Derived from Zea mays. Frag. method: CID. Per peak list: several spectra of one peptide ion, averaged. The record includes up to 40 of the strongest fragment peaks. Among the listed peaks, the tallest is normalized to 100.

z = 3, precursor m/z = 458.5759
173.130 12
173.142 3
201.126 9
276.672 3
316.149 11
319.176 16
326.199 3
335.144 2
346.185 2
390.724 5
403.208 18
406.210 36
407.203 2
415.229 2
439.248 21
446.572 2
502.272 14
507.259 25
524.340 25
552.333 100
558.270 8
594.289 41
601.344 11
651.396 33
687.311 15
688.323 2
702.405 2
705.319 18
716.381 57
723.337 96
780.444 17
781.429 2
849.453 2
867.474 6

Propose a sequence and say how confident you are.
ARPNLVESTSGSR (confident)

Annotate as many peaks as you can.
319.176 y3, 406.210 y4, 507.259 y5, 594.289 y6, 723.337 y7, 439.248 b4, 552.333 b5, 276.672 b5^2, 651.396 b6, 326.199 b6^2, 780.444 b7, 390.724 b7^2, 867.474 b8, 705.319 y7-H2O, 849.453 b8-H2O, 524.340 a5, 316.149 internal VES

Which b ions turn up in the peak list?
b4, b5, b6, b7 and b8.

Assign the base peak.
m/z 552.333 is due to b5, that is, the first 5 residues (ARPNL), charge 1+.

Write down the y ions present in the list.
y3, y4, y5, y6 and y7.

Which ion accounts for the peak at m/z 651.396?
m/z 651.396 represents b6, namely the first 6 residues (ARPNLV), charge 1+.